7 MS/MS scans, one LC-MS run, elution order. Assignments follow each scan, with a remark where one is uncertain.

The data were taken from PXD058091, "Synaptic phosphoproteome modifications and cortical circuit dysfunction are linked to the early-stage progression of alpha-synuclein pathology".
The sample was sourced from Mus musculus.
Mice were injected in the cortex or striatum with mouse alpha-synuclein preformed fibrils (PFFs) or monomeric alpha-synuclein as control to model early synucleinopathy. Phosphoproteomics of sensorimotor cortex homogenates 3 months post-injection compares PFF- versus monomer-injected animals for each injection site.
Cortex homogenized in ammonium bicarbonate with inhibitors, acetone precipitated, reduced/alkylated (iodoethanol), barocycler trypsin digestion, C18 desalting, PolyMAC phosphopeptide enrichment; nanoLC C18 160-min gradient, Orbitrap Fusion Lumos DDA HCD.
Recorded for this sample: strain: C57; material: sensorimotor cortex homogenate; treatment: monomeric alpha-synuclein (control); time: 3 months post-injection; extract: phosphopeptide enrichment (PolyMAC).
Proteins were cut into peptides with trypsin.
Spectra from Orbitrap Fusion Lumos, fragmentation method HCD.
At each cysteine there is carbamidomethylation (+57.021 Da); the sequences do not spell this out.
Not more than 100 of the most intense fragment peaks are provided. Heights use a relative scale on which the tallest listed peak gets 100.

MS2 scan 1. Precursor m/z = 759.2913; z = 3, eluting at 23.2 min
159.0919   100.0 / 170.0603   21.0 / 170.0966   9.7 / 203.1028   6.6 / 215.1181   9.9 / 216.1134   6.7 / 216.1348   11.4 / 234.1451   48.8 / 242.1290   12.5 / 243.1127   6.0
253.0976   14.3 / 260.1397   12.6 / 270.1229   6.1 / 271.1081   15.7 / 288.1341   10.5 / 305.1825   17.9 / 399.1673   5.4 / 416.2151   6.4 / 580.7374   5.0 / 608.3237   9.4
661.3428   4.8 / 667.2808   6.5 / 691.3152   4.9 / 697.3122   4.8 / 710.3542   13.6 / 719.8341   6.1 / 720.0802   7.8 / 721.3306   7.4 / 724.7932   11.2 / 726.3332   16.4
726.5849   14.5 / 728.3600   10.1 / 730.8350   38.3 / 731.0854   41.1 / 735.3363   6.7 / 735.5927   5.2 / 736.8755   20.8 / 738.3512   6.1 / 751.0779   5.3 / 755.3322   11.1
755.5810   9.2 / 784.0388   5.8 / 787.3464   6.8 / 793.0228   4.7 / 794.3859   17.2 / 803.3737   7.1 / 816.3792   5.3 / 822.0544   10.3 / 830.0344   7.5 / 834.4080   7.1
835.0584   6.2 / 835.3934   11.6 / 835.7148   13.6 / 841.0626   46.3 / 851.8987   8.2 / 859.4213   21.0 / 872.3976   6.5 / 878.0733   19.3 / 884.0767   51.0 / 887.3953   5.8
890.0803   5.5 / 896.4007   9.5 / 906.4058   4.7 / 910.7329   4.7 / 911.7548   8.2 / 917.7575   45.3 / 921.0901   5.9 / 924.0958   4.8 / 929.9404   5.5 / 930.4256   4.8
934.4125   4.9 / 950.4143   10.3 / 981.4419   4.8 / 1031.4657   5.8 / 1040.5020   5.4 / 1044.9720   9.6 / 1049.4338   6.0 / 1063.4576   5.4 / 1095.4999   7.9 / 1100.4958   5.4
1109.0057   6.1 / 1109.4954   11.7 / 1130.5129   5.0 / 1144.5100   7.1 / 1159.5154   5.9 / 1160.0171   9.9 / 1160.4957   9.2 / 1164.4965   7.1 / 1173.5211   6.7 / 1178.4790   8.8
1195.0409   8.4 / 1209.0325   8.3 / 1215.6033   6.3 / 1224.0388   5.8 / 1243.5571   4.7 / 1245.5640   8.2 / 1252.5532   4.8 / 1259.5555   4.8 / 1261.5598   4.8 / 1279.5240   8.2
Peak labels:
* 234.1451 = y2 +SK
* 721.3306 = y6
* 834.4080 = y7 +L
* 216.1348 = y2-H2O
* 288.1341 = y5-NH3^2
Putative peptide: KT(ph)S(ph)FDENDSEELEDKDSK - 0.35; alternatively KT(ph)SFDENDS(ph)EELEDKDSK - 0.15; alternatively KTS(ph)FDENDS(ph)EELEDKDSK - 0.10
Positional isomers that this scan does not fully resolve.
Neutral mass: 2274.852 Da

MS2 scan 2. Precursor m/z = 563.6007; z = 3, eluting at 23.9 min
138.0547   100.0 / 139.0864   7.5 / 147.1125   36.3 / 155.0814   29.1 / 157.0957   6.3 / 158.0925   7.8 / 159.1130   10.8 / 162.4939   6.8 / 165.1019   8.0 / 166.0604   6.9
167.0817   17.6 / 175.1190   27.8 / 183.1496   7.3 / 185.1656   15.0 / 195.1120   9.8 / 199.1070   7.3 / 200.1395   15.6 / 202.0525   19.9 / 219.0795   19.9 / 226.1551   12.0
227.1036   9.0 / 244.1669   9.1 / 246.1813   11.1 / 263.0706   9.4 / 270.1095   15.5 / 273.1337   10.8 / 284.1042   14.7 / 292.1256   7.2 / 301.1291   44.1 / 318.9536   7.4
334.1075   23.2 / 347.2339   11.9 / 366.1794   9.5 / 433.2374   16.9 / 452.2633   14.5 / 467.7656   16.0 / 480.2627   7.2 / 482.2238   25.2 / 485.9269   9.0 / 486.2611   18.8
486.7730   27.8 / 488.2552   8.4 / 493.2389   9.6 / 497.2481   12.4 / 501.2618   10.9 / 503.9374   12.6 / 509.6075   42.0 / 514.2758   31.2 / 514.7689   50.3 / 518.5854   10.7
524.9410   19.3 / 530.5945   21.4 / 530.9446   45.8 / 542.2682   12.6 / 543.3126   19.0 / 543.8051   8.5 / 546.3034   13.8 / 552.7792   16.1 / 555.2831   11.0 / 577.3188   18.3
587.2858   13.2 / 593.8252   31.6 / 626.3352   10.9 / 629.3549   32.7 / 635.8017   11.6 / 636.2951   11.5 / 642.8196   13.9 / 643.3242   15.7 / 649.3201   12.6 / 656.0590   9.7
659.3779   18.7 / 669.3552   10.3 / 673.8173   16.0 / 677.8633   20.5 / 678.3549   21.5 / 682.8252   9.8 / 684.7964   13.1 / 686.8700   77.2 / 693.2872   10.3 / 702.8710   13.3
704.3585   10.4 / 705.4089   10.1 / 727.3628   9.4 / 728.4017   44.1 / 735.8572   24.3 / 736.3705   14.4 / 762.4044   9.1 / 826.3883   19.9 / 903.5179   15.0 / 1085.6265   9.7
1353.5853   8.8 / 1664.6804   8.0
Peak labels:
* 147.1125 = y1 +K
* 246.1813 = y2 +V
* 347.2339 = y3 +T
* 577.3188 = y5 +TE
* 705.4089 = y6 +K
* 903.5179 = y8 +PT
* 452.2633 = y8^2
* 642.8196 = y11^2 +TLS(ph)
* 678.3549 = y12^2 +A
* 735.8572 = y13^2 +D
* 219.0795 = b2 +AM(ox)
* 334.1075 = b3 +D
* 486.7730 = y9-H3PO4^2
* 1085.6265 = y10-H3PO4
* 543.3126 = y10-H3PO4^2
* 629.3549 = y12-H3PO4^2
* 686.8700 = y13-H3PO4^2
* 155.0814 = b2-CH4SO
* 270.1095 = b3-CH4SO
* 530.9446 = prec-H3PO4^3
* 542.2682 = prec-CH4SO^3
* 643.3242 = y11^2 isotope
Putative peptide: AM(ox)DATLS(ph)PTKTETVK - 0.99
Precursor error: +3.7 ppm | Protein: Microtubule-actin cross-linking factor 1, isoforms 1/2/3/4 (Macf1, Q9QXZ0) | Neutral mass: 1687.780 Da | Residues the ladder does not order: A1-M2, T5-S7, P8-T9, T11-E12

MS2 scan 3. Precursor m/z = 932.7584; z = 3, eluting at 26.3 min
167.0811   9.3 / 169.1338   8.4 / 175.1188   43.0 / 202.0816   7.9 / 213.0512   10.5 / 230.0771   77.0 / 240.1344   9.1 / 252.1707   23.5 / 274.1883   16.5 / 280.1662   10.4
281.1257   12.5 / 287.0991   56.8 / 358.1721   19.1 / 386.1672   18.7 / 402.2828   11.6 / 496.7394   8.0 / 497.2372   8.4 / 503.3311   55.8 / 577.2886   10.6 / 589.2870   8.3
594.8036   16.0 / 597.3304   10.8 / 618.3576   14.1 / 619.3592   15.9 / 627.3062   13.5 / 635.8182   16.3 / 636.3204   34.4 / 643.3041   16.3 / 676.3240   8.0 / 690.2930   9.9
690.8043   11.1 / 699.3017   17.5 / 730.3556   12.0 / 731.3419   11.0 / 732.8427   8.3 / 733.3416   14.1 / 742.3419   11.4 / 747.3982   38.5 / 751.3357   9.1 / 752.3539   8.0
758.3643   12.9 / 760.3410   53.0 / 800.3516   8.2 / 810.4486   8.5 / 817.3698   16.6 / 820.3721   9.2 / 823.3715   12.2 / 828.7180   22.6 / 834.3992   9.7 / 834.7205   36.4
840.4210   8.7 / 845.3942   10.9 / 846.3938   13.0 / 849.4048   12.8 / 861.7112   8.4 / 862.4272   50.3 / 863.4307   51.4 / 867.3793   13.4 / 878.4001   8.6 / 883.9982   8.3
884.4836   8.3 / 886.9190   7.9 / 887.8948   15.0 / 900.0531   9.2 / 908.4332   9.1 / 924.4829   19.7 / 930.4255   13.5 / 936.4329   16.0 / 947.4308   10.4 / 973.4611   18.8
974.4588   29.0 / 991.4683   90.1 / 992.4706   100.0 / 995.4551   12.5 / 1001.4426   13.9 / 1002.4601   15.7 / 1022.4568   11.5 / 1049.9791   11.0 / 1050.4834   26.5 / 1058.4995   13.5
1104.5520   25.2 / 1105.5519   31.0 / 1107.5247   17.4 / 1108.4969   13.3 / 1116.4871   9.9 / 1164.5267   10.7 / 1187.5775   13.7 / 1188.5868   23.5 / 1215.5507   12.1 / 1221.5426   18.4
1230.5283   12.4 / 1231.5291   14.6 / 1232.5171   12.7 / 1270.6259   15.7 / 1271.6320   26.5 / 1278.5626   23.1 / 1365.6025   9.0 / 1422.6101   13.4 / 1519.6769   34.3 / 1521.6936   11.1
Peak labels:
* 175.1188 = y1 +R
* 577.2886 = y5
* 849.4048 = y8 +GNT
* 936.4329 = y9 +S
* 497.2372 = y10^2 +G
* 1050.4834 = y11 +G
* 1164.5267 = y13 +GG
* 1221.5426 = y14 +G
* 1278.5626 = y15 +G
* 1365.6025 = y16 +S
* 1422.6101 = y17 +G
* 1519.6769 = y18 +P
* 760.3410 = y18^2
* 887.8948 = y21^2 +PGT
* 908.4332 = b8
* 1022.4568 = b9 +N
* 845.3942 = b18^2
* 358.1721 = y3-NH3
* 597.3304 = b6-H3PO4
* 810.4486 = b8-H3PO4
* 924.4829 = b9-H3PO4
* 751.3357 = b15-NH3^2
* 202.0816 = internal-GSG
Putative peptide: KS(ph)TGQLNVNPGTPGSGGGGGGSGNTTTAER - 0.65; alternatively KST(ph)GQLNVNPGTPGSGGGGGGSGNTTTAER - 0.30
Positional isomers that this scan does not fully resolve.
Protein: Protein furry homolog (Fry, E9Q8I9) | Neutral mass: 2795.253 Da

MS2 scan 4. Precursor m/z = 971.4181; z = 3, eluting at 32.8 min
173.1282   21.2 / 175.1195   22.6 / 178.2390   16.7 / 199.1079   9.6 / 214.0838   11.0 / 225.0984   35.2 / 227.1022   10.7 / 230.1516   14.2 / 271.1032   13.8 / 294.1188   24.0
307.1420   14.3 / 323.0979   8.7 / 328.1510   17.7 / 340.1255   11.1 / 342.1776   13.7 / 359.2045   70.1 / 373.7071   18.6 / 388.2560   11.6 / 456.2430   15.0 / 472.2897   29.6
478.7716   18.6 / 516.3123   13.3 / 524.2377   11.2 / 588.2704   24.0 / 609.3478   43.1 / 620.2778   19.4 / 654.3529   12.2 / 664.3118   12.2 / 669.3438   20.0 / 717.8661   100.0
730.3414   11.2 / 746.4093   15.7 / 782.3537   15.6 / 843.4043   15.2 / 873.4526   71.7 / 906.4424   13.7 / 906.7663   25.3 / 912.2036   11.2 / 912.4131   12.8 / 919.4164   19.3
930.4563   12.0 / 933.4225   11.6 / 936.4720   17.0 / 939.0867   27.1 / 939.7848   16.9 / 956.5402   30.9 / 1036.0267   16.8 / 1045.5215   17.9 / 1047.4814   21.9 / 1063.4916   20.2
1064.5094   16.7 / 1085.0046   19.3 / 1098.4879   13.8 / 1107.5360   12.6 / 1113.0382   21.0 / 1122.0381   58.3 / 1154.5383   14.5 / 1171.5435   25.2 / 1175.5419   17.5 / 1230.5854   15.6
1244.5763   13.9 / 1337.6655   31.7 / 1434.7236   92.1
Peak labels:
* 175.1195 = y1 +R
* 359.2045 = y3 +PS
* 472.2897 = y4 +I
* 609.3478 = y5 +H
* 746.4093 = y6 +H
* 373.7071 = y6^2
* 956.5402 = y8 +PI
* 478.7716 = y8^2
* 342.1776 = y3-NH3
* 1085.0046 = y19-H3PO4^2
* 214.0838 = b3-H2O
* 271.1032 = b4-H2O
Putative peptide: SGSGSVGNGSSRYS(ph)PSQNS(ph)PIHHIPSR - 0.20; alternatively SGSGSVGNGSS(ph)RYSPSQNS(ph)PIHHIPSR - 0.10; alternatively SGSGSVGNGS(ph)SRYSPSQNS(ph)PIHHIPSR - 0.10; alternatively SGSGSVGNGSSRYSPS(ph)QNS(ph)PIHHIPSR - 0.05
Positional isomers that this scan does not fully resolve.
Neutral mass: 2911.232 Da

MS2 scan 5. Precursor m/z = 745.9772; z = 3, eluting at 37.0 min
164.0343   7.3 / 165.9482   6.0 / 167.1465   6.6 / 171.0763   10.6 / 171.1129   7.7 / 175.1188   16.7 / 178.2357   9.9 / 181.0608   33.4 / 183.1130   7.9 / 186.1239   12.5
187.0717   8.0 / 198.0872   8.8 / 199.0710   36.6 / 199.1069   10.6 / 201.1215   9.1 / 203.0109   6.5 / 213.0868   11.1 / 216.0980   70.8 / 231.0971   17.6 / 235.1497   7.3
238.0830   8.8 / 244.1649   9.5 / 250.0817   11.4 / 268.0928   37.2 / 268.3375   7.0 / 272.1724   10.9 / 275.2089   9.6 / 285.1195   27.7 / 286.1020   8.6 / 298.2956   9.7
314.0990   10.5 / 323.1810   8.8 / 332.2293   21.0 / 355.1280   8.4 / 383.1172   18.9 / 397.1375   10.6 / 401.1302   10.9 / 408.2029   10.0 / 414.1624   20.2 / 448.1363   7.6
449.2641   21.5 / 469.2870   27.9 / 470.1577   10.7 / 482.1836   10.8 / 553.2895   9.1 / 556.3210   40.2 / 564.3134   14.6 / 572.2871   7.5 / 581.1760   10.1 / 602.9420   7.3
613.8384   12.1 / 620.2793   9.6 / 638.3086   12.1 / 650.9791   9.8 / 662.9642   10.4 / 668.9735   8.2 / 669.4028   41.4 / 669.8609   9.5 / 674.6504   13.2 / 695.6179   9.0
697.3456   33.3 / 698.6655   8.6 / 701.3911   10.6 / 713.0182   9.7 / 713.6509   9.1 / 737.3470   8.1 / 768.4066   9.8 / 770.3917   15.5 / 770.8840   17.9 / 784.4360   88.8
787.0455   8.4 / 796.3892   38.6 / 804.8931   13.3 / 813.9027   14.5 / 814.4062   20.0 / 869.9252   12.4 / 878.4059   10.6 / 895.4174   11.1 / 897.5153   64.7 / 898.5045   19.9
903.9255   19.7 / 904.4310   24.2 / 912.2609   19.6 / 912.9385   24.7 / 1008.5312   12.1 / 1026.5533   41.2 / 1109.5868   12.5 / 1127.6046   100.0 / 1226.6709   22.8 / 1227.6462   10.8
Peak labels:
* 275.2089 = y2 +KK
* 332.2293 = y3 +G
* 469.2870 = y4 +H
* 235.1497 = y4^2
* 556.3210 = y5 +S
* 669.4028 = y6 +L
* 784.4360 = y7 +D
* 897.5153 = y8 +L
* 449.2641 = y8^2
* 1026.5533 = y9 +E
* 1127.6046 = y10 +T
* 564.3134 = y10^2
* 1226.6709 = y11 +V
* 613.8384 = y11^2
* 216.0980 = b2 +SQ
* 1008.5312 = y9-H2O
* 1109.5868 = y10-H2O
* 669.8609 = y12-NH3^2
* 770.3917 = y14-H3PO4^2
* 813.9027 = y15-H3PO4^2
* 198.0872 = b2-H2O
* 199.0710 = b2-NH3
* 285.1195 = b3-H3PO4
* 414.1624 = b4-H3PO4
* 912.2609 = b8-H3PO4
* 183.1130 = internal-VT-H2O
* 186.1239 = internal-GK
* 201.1215 = internal-VT
* 213.0868 = internal-TE-H2O
* 231.0971 = internal-TE
* 323.1810 = internal-HGK
* 814.4062 = y15-H3PO4^2 isotope
Putative peptide: SQS(ph)ESS(ph)DEVTELDLSHGKK - 0.80; alternatively SQS(ph)ES(ph)SDEVTELDLSHGKK - 0.10
Positional isomers that this scan does not fully resolve.
Protein: C2 domain-containing protein 5 (C2cd5, Q7TPS5) | Neutral mass: 2234.910 Da

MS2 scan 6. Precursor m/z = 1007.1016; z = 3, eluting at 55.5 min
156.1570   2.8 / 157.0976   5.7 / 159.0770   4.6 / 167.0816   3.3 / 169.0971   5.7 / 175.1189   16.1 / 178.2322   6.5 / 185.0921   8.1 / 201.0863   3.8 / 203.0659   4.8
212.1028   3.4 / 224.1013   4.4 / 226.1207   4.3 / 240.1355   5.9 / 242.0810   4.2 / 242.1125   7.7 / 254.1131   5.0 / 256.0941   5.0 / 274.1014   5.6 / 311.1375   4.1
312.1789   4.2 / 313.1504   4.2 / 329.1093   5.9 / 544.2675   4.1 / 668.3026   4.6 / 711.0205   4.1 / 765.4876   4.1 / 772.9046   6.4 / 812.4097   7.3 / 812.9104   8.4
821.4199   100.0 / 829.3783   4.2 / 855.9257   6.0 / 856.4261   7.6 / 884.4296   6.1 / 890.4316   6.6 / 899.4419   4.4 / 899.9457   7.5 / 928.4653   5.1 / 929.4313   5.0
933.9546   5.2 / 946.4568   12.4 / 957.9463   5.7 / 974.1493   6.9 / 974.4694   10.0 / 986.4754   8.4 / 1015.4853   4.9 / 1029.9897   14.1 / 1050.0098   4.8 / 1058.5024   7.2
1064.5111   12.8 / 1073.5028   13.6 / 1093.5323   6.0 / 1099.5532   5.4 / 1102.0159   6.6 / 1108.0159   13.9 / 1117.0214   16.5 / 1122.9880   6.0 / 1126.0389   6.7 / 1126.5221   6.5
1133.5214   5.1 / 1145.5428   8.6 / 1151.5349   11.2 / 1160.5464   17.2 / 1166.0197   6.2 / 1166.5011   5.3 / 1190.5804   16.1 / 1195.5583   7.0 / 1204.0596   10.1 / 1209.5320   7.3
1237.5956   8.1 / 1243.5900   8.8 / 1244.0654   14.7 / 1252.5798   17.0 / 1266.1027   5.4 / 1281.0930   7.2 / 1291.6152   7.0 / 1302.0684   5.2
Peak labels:
* 175.1189 = y1 +R
* 312.1789 = y2 +H
* 946.4568 = y7
* 1093.5323 = y8 +F
* 1190.5804 = y9 +P
* 1291.6152 = y10 +T
* 772.9046 = y12^2 +PR
* 821.4199 = y13^2 +P
* 1166.0197 = y20^2
* 1209.5320 = y21^2 +S
* 159.0770 = b2 +AS
* 274.1014 = b3 +D
* 929.4313 = y7-NH3
* 812.4097 = y13-H2O^2
* 812.9104 = y13-NH3^2
* 855.9257 = y14-H3PO4^2
* 899.4419 = y15-H3PO4^2
* 986.4754 = y17-H3PO4^2
* 1029.9897 = y18-H3PO4^2
* 1073.5028 = y19-H3PO4^2
* 1117.0214 = y20-H3PO4^2
* 1160.5464 = y21-H3PO4^2
* 1204.0596 = y22-H3PO4^2
* 1252.5798 = y23-H3PO4^2
* 1281.0930 = y24-H3PO4^2
* 256.0941 = b3-H2O
* 157.0976 = internal-PS-CO
* 167.0816 = internal-PS-H2O
* 185.0921 = internal-PS
* 203.0659 = internal-SD
* 224.1013 = internal-SGP-H2O
* 242.1125 = internal-SGP
* 856.4261 = y14-H3PO4^2 isotope
* 899.9457 = y15-H3PO4^2 isotope
Putative peptide: ASDSGPSSSSSSSSS(ph)PPRTPFPYITCHR - 0.95
Precursor error: +0.5 ppm | Protein: Drebrin (Dbn1, Q9QXS6) | Neutral mass: 3018.283 Da | Residues the ladder does not order: A1-S2, S4-S7, S9-S15, P17-R18, P22-C26

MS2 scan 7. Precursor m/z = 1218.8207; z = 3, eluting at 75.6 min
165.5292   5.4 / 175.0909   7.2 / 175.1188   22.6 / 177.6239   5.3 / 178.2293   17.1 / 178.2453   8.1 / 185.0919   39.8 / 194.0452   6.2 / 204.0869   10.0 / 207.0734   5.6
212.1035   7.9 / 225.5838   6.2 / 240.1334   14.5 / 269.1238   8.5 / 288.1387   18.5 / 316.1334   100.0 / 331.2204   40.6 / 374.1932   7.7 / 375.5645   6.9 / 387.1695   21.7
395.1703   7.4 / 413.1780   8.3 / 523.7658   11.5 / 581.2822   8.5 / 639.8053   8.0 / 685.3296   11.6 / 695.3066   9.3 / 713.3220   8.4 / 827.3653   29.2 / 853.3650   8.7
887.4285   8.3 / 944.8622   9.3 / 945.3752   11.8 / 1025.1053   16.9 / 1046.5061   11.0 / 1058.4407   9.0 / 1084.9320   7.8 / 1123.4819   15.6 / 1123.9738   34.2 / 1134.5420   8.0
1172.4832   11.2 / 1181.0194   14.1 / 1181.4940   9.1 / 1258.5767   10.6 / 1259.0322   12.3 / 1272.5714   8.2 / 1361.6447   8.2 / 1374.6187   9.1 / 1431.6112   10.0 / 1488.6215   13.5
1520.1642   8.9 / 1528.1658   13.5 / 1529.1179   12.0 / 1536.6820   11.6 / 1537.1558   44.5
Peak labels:
* 175.1188 = y1 +R
* 331.2204 = y2 +R
* 374.1932 = y6^2
* 523.7658 = y9^2 +EVA
* 581.2822 = y10^2 +D
* 185.0919 = b2 +(ac)-AA
* 316.1334 = b3 +M
* 387.1695 = b4 +A
* 1258.5767 = y11-H2O
* 288.1387 = a3
* 212.1035 = internal-PGG
* 269.1238 = internal-PGGG
* 413.1780 = internal-PGGGGS
Putative peptide: (ac)-AAMAPGGGGSGSGVNPFLS(ph)DS(ph)DEDDDEVAATEDRR - 0.25; alternatively (ac)-AAMAPGGGGS(ph)GSGVNPFLS(ph)DSDEDDDEVAATEDRR - 0.15; alternatively (ac)-AAMAPGGGGSGS(ph)GVNPFLS(ph)DSDEDDDEVAATEDRR - 0.15; alternatively (ac)-AAMAPGGGGS(ph)GS(ph)GVNPFLSDSDEDDDEVAATEDRR - 0.10
Positional isomers that this scan does not fully resolve.
Neutral mass: 3653.440 Da